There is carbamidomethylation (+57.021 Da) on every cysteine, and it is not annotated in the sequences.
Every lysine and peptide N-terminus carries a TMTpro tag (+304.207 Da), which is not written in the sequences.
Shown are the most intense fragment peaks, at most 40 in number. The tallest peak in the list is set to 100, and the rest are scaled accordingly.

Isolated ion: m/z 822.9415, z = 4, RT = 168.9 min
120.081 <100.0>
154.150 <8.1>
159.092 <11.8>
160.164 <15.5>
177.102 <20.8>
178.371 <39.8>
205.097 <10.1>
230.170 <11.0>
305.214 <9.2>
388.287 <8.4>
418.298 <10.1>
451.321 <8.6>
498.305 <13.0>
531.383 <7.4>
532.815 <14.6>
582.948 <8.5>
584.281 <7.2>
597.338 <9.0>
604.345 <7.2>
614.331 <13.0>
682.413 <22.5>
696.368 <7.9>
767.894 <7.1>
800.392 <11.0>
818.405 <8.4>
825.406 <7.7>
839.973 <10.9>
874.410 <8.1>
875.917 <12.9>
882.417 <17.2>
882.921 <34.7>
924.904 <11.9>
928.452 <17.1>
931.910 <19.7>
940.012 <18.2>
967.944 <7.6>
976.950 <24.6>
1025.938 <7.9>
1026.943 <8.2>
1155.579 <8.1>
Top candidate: LLNNGDKWEAEIAANIQADYLYR
Probability correct: 90%
Alternatives: none in contention
Elemental formula: C136[13C]14H232N34[15N]4O44; Calculated mass: 3287.7436 Da; Error: -2.0 ppm; Observed mass: 3287.737 Da; Stretches of unproven order: N3-K7, W8-E9, A10-E11, I12-A14, N15-I16, A18-D19, Y20-R23
What each peak is: immonium W 159.092, intact tag 305.214, b1 418.298, b2 531.383, y4 614.331, b7++ 682.413, y6 800.392, b9++ 839.973, y7 928.452, b11++ 940.012, y9 1155.579

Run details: Sampled organism(s): Mus musculus. The sample: material: pancreas tissue; extract: phosphopeptide enrichment (Fe-NTA). Enzyme: trypsin. Peptides were fragmented with HCD and the spectra were recorded on Orbitrap Fusion Lumos.